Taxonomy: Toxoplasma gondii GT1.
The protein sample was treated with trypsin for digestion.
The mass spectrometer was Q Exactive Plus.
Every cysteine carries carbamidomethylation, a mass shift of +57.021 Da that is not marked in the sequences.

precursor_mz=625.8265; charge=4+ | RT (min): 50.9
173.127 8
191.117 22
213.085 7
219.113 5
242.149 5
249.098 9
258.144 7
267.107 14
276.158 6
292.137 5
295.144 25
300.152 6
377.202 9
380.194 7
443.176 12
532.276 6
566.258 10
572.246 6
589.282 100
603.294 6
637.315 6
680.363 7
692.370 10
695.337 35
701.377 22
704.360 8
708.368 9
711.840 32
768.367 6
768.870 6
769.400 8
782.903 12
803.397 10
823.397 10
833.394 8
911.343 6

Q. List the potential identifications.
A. EHLGEVADALRPLYLQYQQEK
Probability correct: 99%

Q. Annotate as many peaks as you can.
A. 219.113 b4++; 249.098 b2-H2O; 258.144 y2-H2O; 267.107 b2; 276.158 y2; 380.194 b3; 532.276 y4; 566.258 b5; 692.370 b13-H2O++; 695.337 y5; 701.377 b13++; 782.903 b14++; 823.397 y6; 833.394 b8-H2O